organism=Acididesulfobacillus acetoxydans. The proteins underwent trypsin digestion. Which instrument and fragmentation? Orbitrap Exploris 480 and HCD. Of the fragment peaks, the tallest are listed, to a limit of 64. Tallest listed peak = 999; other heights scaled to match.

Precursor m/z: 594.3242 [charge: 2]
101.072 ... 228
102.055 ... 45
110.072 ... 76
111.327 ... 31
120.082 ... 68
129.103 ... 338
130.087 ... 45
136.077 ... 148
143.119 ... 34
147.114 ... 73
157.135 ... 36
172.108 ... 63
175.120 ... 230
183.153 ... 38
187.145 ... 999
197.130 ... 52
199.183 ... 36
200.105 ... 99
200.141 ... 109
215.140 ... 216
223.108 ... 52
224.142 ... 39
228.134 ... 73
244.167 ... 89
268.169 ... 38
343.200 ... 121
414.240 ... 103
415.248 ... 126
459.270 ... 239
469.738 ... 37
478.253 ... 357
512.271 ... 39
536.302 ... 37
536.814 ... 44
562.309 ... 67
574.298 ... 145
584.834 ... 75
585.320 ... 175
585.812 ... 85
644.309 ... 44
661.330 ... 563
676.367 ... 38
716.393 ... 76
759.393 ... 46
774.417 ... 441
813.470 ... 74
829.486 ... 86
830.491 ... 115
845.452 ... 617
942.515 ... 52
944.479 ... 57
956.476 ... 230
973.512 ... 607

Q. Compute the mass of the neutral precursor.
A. Result 1186.634 Da; calc: (m/z − 1.00728) × 2.

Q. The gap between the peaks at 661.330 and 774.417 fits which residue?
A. Gap 113.087: leucine or isoleucine (L/I), residue mass 113.084.

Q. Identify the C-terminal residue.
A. The residue is arginine (R).

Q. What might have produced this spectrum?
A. TIQALSDNGLR
P(correct): 0.99
Other candidates: none close

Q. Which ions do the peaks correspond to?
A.
175.120 → y1
459.270 → y4
574.298 → y5
661.330 → y6
774.417 → y7
845.452 → y8
973.512 → y9
215.140 → b2
343.200 → b3
414.240 → b4
644.309 → y6-NH3
478.253 → y9-H2O 2+
197.130 → b2-H2O
187.145 → a2
585.320 → p-H2O 2+
585.812 → p-NH3 2+
172.108 → internal QA-CO
200.105 → internal QA
101.072 → imm. Q